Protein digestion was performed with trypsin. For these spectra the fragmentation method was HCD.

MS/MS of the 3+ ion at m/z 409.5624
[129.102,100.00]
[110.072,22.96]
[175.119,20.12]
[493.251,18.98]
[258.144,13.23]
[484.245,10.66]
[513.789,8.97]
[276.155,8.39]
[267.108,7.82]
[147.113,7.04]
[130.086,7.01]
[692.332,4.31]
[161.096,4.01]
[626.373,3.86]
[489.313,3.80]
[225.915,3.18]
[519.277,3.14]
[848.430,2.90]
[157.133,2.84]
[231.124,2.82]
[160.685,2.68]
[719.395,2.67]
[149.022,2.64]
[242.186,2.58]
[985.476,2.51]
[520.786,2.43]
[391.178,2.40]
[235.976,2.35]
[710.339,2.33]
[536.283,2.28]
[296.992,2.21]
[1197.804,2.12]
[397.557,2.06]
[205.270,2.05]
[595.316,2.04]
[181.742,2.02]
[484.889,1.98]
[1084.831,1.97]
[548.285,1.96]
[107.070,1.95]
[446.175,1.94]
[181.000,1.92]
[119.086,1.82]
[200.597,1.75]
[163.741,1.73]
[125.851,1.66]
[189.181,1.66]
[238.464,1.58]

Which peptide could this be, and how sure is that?
1. LKHESLKDEK [99%]

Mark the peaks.
y1 147.11, y2 276.16, y3 391.18, y4 519.28, y6 719.40, y7 848.43, y8^2 493.25, b2 242.19, b5 595.32, y1-H2O 129.10, y1-NH3 130.09, y2-H2O 258.14, y8-H2O^2 484.25, y9-H2O^2 548.29, immonium H 110.07